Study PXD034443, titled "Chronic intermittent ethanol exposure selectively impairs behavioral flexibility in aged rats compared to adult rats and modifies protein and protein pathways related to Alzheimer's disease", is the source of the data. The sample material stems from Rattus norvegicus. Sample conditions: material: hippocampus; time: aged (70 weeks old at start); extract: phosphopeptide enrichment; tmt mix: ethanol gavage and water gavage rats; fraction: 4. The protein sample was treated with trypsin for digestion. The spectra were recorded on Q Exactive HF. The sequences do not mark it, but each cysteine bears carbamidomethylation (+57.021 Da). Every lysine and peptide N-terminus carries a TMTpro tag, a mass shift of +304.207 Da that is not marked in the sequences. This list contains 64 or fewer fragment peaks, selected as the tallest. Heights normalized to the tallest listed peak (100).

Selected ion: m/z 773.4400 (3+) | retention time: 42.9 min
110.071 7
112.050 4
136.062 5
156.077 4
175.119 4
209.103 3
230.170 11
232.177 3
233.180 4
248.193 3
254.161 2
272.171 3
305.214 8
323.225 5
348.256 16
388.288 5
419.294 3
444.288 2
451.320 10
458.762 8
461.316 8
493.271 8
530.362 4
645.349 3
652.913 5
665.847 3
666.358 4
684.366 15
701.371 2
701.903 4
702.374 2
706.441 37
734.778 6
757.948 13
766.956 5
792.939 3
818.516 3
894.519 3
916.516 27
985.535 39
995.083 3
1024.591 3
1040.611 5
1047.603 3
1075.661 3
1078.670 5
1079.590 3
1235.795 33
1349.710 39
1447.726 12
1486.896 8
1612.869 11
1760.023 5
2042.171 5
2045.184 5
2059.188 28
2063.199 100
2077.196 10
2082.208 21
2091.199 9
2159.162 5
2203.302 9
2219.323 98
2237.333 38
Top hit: RPAATDS[+79.9663]PKPSAK [probable, 90%]
Explained intensity: 28%; Bond coverage: 5 of 12; Source protein: MLLT1, super elongation complex subunit (Mllt1, M0R462); Protein's organism: Rattus norvegicus; Precursor neutral mass: 2317.298 Da; Stretches of unproven order: P2-D6, P8-K9, P10-A12
What each peak is:
985.535  b7-H3PO4+
706.441  y4+
1235.795  y6+
916.516  b6+
757.948  b9-H3PO4++
1612.869  b9+
451.320  y1+
461.316  b1+
458.762  b6++
305.214  whole tag
493.271  b7-H3PO4++
1760.023  y12-H3PO4+
652.913  y7-H3PO4++
701.903  y7++